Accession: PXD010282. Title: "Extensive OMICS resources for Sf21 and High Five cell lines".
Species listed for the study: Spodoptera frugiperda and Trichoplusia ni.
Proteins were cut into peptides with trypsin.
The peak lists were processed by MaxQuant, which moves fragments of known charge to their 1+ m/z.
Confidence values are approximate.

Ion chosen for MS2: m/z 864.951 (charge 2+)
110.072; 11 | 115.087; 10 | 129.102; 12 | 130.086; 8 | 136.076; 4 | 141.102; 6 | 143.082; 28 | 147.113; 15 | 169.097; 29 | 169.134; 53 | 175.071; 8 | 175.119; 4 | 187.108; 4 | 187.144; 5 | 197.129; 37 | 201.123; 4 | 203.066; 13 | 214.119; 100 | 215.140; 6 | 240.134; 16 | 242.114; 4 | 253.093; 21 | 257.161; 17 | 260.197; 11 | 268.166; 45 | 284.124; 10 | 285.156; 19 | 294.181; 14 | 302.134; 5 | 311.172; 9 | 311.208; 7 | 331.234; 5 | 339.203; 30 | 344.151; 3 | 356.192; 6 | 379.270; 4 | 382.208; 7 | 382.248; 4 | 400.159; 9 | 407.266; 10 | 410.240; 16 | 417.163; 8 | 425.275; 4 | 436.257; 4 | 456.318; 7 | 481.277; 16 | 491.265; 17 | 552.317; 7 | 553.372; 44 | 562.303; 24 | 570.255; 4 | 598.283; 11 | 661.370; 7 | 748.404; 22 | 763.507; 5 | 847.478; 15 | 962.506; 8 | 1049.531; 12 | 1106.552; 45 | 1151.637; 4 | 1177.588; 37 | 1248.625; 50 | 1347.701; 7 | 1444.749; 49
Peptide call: AAAAPVAAGSDVSVAC(cam)ALK
Estimated confidence: 99%
Modified residues: carbamidomethylation on C16 | Calculated mass: 1727.8876 Da | Matched intensity: 79% | Bonds covered: 17 of 18 | From protein: Speckle targeted PIP5K1A-regulated poly(A) polymerase isoform X1 (LOC118267519, A0A9R0DN65) | Order not fixed by the main ion series: none
Explained peaks:
110.072; 11 (?) | 115.087; 10 (a2) | 129.102; 12 (y1-H2O) | 130.086; 8 (y1-NH3) | 136.076; 4 (?) | 141.102; 6 (AP-CO internal) | 143.082; 28 (b2) | 147.113; 15 (y1) | 169.097; 29 (AP internal) | 169.134; 53 (PV-CO internal) | 175.071; 8 (SD-CO internal) | 175.119; 4 (?) | 187.108; 4 (VS internal) | 187.144; 5 (?) | 197.129; 37 (PV internal) | 201.123; 4 (?) | 203.066; 13 (SD internal) | 214.119; 100 (b3) | 215.140; 6 (?) | 240.134; 16 (AAP internal) | 242.114; 4 (?) | 253.093; 21 (?) | 257.161; 17 (a4) | 260.197; 11 (y2) | 268.166; 45 (APV internal) | 284.124; 10 (SDV-H2O internal) | 285.156; 19 (b4) | 294.181; 14 (?) | 302.134; 5 (SDV internal) | 311.172; 9 (AAAP internal) | 311.208; 7 (?) | 331.234; 5 (y3) | 339.203; 30 (AAPV internal) | 344.151; 3 (?) | 356.192; 6 (?) | 379.270; 4 (?) | 382.208; 7 (b5) | 382.248; 4 (?) | 400.159; 9 (?) | 407.266; 10 (?) | 410.240; 16 (?) | 417.163; 8 (?) | 425.275; 4 (?) | 436.257; 4 (?) | 456.318; 7 (?) | 481.277; 16 (b6) | 491.265; 17 (y4) | 552.317; 7 (b7) | 553.372; 44 (?) | 562.303; 24 (y5) | 570.255; 4 (?) | 598.283; 11 (?) | 661.370; 7 (y6) | 748.404; 22 (y7) | 763.507; 5 (?) | 847.478; 15 (y8) | 962.506; 8 (y9) | 1049.531; 12 (y10) | 1106.552; 45 (y11) | 1151.637; 4 (?) | 1177.588; 37 (y12) | 1248.625; 50 (y13) | 1347.701; 7 (y14) | 1444.749; 49 (y15)